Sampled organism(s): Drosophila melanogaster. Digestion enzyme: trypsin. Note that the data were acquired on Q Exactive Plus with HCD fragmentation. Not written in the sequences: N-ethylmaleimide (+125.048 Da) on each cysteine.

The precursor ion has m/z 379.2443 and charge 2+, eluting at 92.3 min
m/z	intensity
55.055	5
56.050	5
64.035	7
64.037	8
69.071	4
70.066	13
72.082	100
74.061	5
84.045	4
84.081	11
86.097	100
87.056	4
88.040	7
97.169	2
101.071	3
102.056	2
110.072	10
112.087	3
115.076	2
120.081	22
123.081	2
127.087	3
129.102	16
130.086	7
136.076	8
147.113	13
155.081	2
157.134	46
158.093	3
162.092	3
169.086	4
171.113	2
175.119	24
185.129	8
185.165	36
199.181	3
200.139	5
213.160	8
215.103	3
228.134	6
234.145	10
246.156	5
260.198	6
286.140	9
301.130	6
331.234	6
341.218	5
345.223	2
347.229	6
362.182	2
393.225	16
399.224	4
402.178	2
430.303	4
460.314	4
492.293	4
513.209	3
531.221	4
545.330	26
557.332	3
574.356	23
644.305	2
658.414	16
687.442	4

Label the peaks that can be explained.
86.097  immonium L/I
72.082  immonium V
157.134  int AL-CO
185.165  a2
545.330  y5
658.414  y6
129.102  y1-H2O
147.113  y1
84.081  immonium K-NH3
286.140  int DVA
185.129  int AL
213.160  b2
88.040  immonium D
130.086  y1-NH3
260.198  y2
331.234  y3
399.224  int LDVA
430.303  y4
215.103  int DV
171.113  int VA

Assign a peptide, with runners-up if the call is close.
VLDVALK (near certain)

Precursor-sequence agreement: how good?
The theoretical value, m/z 379.2445, yields a relative error of -0.7 ppm.

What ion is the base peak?
m/z 86.097 is identified as immonium L/I, representing the immonium ion of leucine or isoleucine.